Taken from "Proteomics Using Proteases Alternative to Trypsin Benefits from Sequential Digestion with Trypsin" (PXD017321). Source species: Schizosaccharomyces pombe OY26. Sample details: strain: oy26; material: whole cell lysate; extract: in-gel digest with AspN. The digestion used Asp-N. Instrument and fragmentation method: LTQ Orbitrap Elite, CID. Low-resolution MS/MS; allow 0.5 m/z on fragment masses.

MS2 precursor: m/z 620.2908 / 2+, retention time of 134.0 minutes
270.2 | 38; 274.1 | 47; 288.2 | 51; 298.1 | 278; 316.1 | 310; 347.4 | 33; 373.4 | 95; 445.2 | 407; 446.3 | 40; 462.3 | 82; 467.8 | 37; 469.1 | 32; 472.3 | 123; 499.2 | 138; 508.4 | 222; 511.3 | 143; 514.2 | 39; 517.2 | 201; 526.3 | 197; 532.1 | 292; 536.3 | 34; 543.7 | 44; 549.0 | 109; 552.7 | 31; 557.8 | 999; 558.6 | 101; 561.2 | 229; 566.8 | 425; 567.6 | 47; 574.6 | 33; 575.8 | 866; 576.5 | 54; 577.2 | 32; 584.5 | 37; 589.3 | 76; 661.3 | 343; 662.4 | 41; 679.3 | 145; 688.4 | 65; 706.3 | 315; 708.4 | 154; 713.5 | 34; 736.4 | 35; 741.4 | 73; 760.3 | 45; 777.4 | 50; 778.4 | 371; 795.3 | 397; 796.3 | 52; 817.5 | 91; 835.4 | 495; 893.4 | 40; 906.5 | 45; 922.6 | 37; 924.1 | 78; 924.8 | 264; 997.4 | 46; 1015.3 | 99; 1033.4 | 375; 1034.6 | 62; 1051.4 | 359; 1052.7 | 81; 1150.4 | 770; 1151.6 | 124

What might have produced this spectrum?
[Acetyl]-SSVESFVDSAVA (prob. 0.99)

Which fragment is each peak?
288.2	a3
298.1	b3-18
316.1	b3
445.2	b4
446.3	b4 M+1
462.3	y5
514.2	b5-18
532.1	b5
561.2	y6
661.3	b6-18
662.4	b6-18 M+1
679.3	b6
708.4	y7
760.3	b7-18
777.4	y8-18
778.4	b7
795.3	y8
796.3	y8 M+1
893.4	b8
906.5	y9-18
1033.4	b10-18
1051.4	b10
1150.4	b11
1151.6	b11 M+1

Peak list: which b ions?
b3, b4, b5, b6, b7, b8, b10 and b11.

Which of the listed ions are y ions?
y5, y6, y7 and y8.